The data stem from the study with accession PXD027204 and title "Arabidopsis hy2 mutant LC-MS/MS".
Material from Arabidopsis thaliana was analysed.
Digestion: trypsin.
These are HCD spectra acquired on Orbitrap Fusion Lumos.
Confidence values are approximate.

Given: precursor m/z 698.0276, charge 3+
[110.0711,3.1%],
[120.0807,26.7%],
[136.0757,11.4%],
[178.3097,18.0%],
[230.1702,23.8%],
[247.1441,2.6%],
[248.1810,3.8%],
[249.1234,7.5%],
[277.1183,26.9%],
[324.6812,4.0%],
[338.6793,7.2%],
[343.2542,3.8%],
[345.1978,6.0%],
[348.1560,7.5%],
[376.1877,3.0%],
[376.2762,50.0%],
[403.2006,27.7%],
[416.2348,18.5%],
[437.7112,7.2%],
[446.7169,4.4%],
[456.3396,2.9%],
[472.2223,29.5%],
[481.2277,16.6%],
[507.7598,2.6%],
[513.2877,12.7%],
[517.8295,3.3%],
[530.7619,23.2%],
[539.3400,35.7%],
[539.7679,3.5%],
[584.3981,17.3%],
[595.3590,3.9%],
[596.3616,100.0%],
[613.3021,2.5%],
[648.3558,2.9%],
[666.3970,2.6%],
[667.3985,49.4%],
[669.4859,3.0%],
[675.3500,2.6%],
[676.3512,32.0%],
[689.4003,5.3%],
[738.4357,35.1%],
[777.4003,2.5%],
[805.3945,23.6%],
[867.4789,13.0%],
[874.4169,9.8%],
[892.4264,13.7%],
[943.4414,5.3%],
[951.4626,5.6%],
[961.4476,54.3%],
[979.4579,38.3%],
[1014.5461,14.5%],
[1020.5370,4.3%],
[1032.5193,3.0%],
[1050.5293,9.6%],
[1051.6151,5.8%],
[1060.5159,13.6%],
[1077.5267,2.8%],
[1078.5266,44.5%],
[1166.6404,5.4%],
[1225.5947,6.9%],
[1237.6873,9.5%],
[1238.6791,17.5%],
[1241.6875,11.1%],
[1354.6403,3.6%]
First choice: (tmt)-GEPYESSVFEAAGYK(tmt)
Confidence: firm, 99%
Modified residues: a TMT 6/10/11-plex tag on the N-terminus and a TMT 6/10/11-plex tag on K15 | Elemental formula: C90[13C]8H144N18[15N]2O30 | Monoisotopic mass: 2091.0566 Da | Error: +2.1 ppm | Share of listed intensity explained: 72% | Cleavages seen: 13 of 14 | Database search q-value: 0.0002 | Measured neutral mass: 2091.061 Da
Ions assigned:
[110.0711,3.1%] = none,
[120.0807,26.7%] = imm F,
[136.0757,11.4%] = imm Y,
[178.3097,18.0%] = none,
[230.1702,23.8%] = tag ion,
[247.1441,2.6%] = internal VF,
[248.1810,3.8%] = none,
[249.1234,7.5%] = internal FE-CO,
[277.1183,26.9%] = internal FE,
[324.6812,4.0%] = none,
[338.6793,7.2%] = none,
[343.2542,3.8%] = none,
[345.1978,6.0%] = none,
[348.1560,7.5%] = internal FEA,
[376.1877,3.0%] = internal VFE,
[376.2762,50.0%] = y1,
[403.2006,27.7%] = none,
[416.2348,18.5%] = b2,
[437.7112,7.2%] = none,
[446.7169,4.4%] = none,
[456.3396,2.9%] = none,
[472.2223,29.5%] = none,
[481.2277,16.6%] = none,
[507.7598,2.6%] = none,
[513.2877,12.7%] = b3,
[517.8295,3.3%] = none,
[530.7619,23.2%] = none,
[539.3400,35.7%] = y2,
[539.7679,3.5%] = none,
[584.3981,17.3%] = none,
[595.3590,3.9%] = none,
[596.3616,100.0%] = y3,
[613.3021,2.5%] = none,
[648.3558,2.9%] = a4,
[666.3970,2.6%] = none,
[667.3985,49.4%] = y4,
[669.4859,3.0%] = none,
[675.3500,2.6%] = none,
[676.3512,32.0%] = b4,
[689.4003,5.3%] = none,
[738.4357,35.1%] = y5,
[777.4003,2.5%] = a5,
[805.3945,23.6%] = b5,
[867.4789,13.0%] = y6,
[874.4169,9.8%] = b6-H2O,
[892.4264,13.7%] = b6,
[943.4414,5.3%] = none,
[951.4626,5.6%] = a7,
[961.4476,54.3%] = b7-H2O,
[979.4579,38.3%] = b7,
[1014.5461,14.5%] = y7,
[1020.5370,4.3%] = none,
[1032.5193,3.0%] = none,
[1050.5293,9.6%] = a8,
[1051.6151,5.8%] = none,
[1060.5159,13.6%] = b8-H2O,
[1077.5267,2.8%] = none,
[1078.5266,44.5%] = b8,
[1166.6404,5.4%] = none,
[1225.5947,6.9%] = b9,
[1237.6873,9.5%] = none,
[1238.6791,17.5%] = none,
[1241.6875,11.1%] = none,
[1354.6403,3.6%] = b10